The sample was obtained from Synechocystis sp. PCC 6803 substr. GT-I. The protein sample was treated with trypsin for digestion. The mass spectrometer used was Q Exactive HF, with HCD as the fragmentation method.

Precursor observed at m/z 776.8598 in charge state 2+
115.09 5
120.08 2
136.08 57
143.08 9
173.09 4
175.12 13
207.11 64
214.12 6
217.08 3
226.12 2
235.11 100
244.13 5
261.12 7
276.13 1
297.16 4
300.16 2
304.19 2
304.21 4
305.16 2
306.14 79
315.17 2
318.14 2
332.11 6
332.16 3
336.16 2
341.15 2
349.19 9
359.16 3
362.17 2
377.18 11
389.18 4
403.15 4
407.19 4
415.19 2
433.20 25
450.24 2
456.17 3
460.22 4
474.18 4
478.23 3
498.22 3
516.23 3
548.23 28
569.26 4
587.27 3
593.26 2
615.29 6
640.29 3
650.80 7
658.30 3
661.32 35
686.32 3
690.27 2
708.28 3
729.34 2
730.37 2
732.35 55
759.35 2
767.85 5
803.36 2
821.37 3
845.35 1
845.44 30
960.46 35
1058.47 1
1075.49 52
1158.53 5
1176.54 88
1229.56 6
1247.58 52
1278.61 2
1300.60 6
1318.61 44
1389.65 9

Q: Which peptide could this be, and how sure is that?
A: YAAATDDLALDEER (99%)

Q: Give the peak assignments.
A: b2 at 235.11; y10 at 1176.54; b3 at 306.14; a2 at 207.11; imm Y at 136.08; y6 at 732.35; y9 at 1075.49; y11 at 1247.58; y12 at 1318.61; y5 at 661.32; y8 at 960.46; y7 at 845.44; y4 at 548.23; y3 at 433.20; y1 at 175.12; b4 at 377.18; internal AA at 143.08; a4 at 349.19; y13 at 1389.65; y12-H2O^2 at 650.80; internal TDD at 332.11; y12-H2O at 1300.60; y11-H2O^2 at 615.29; internal AAA at 214.12; y11-H2O at 1229.56; prec-H2O^2 at 767.85; y10-H2O at 1158.53; internal AA-CO at 115.09; internal AAT at 244.13; internal AT at 173.09; b5-H2O at 460.22; internal ATDD at 403.15; b5 at 478.23; y13-H2O^2 at 686.32; b7 at 708.28; b8 at 821.37; internal TD at 217.08; internal AATD at 359.16; internal AAT-H2O at 226.12; y3-H2O at 415.19; b7-H2O at 690.27; internal AAAT at 315.17; a5 at 450.24; internal DLA at 300.16; b8-H2O at 803.36; b6 at 593.26; y9-NH3 at 1058.47

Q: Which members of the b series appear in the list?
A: b2, b3, b4, b5, b6, b7 and b8.

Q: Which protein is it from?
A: PilJ protein (pilJ, P73173), residues 186 to 199.

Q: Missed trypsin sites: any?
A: Zero missed sites.

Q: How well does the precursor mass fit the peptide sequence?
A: With a calculated m/z of 776.8599, the error comes to -0.2 ppm.